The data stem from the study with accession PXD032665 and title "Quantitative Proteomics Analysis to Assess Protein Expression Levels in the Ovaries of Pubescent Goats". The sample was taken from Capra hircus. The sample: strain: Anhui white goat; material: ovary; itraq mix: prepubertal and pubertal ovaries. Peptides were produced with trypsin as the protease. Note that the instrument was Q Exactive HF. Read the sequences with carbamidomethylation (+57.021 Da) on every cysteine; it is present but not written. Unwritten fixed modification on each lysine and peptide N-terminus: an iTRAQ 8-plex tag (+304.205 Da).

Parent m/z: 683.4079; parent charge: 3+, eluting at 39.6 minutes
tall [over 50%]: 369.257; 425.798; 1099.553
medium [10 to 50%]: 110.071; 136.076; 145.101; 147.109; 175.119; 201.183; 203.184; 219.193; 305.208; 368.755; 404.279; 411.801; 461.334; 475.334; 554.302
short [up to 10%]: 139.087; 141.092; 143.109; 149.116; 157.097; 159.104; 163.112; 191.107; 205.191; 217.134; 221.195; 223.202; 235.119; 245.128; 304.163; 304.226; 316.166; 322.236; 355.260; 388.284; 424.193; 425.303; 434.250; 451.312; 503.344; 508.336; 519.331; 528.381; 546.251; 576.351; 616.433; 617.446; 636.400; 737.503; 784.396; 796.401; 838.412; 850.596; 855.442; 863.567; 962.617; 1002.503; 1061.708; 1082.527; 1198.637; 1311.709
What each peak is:
175.119 → y1 +R
304.163 → y2 +E
554.302 → y4 +LH
784.396 → y6 +TE
855.442 → y7 +A
1002.503 → y8 +F
1099.553 → y9 +P
1198.637 → y10 +V
1311.709 → y11 +L
737.503 → b1 +K
369.257 → b1 2+
850.596 → b2 +L
425.798 → b2 2+
475.334 → b3 2+ +V
424.193 → y3-NH3
838.412 → y7-NH3
1082.527 → y9-NH3
217.134 → internal PF-CO
245.128 → internal PF
316.166 → internal PFA
110.071 → immonium H
Call: KLVPFATELHER
Match confidence: secure
PTMs: only the fixed ones; Formula: C80[13C]14H154N24[15N]2O24; Precursor error: -1.0 ppm; Intensity explained: 52%; Cleavages seen: 9 of 11; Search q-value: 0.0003; Neutral mass: 2047.202 Da